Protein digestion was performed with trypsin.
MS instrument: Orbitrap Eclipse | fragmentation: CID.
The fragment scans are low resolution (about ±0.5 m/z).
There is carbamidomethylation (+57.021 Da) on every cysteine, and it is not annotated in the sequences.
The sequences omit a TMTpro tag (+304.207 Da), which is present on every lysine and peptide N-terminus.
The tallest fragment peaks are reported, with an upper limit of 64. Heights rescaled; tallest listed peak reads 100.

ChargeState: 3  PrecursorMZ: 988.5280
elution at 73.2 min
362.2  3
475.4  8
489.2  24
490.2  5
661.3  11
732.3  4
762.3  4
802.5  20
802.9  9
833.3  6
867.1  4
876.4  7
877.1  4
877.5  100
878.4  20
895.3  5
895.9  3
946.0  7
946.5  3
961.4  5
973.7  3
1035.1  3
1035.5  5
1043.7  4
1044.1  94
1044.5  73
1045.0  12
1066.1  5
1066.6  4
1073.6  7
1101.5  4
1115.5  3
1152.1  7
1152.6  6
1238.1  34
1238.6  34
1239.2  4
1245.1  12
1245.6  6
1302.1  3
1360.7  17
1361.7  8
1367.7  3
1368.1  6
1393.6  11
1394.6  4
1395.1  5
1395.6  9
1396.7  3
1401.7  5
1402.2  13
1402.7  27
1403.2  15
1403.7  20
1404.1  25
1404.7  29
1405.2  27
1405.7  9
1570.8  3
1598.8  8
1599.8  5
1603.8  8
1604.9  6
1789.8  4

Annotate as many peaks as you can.
489.2 y_4; 661.3 y_6; 732.3 y_7; 833.3 y_8; 961.4 y_9; 1393.6 y_10; 1603.8 y_12; 802.5 y_12++; 867.1 y_13++; 1789.8 y_14; 895.3 y_14++; 946.0 y_15++; 1044.1 y_17++; 1101.5 y_18++; 1245.1 y_20++; 362.2 b_1; 475.4 b_2; 877.5 b_5; 1073.6 b_7; 1360.7 b_10; 1570.8 b_12; 1066.1 b_14++; 1238.1 b_18++; 1395.6 b_21++; 1035.1 y_17-H2O++; 490.2 y_4 isotope; 878.4 b_5 isotope; 1361.7 b_10 isotope; 1394.6 y_10 isotope; 1604.9 y_12 isotope

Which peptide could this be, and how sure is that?
GIWTDPVTGEPIKQTAGDGQER
Certainty: 99%

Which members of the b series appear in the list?
b1, b2, b5, b7, b10, b12, b14, b18 and b21.

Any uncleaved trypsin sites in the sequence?
No cut occurred after K13, so the count is 1.

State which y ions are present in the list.
y4, y6, y7, y8, y9, y10, y12, y13, y14, y15, y17, y18 and y20.

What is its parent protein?
Putative carboxypeptidase (KY5_7109, A0A291QKS6), residues 243 to 264.